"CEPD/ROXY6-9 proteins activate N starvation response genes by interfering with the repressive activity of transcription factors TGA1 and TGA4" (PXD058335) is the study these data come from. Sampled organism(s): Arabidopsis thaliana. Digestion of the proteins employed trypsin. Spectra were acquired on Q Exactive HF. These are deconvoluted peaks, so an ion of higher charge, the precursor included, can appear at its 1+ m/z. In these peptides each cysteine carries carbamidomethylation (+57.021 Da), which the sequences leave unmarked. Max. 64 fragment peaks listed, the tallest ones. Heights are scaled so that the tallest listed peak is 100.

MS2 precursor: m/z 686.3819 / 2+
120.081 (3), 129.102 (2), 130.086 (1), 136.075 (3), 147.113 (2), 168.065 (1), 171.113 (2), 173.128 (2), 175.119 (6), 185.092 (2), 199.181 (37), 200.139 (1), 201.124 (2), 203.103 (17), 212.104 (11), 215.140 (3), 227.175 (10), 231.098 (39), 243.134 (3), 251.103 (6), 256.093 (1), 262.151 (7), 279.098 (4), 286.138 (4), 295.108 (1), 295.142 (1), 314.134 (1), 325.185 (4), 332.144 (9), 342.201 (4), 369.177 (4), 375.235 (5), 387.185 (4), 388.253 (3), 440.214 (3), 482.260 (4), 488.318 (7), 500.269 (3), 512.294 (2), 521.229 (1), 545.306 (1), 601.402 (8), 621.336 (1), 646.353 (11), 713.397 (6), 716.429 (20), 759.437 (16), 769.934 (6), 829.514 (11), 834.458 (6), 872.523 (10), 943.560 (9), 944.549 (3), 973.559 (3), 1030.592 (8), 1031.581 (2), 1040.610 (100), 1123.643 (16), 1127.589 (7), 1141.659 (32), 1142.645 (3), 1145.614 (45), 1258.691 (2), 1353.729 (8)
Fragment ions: 1040.610 is y9, 231.098 is b2, 199.181 is internal LL-28, 1141.659 is y10, 716.429 is y6, 203.103 is a2, 1123.643 is y10-18, 829.514 is y7, 212.104 is internal PN, 227.175 is internal LL, 943.560 is y8, 332.144 is b3, 601.402 is y5, 488.318 is y4, 262.151 is y2, 175.119 is y1, 375.235 is y3, 342.201 is internal IDL, 325.185 is internal PNI, 440.214 is internal PNID, 201.124 is internal IS, 173.128 is internal IS-28, 512.294 is y9-17^2, 314.134 is b3-18
Possible sequences: {"TETPNIDLLISR": "probable, 90%"}
PTMs: none | Theoretical neutral mass: 1370.7405 Da | Explained intensity: 64% | Observed mass: 1370.749 Da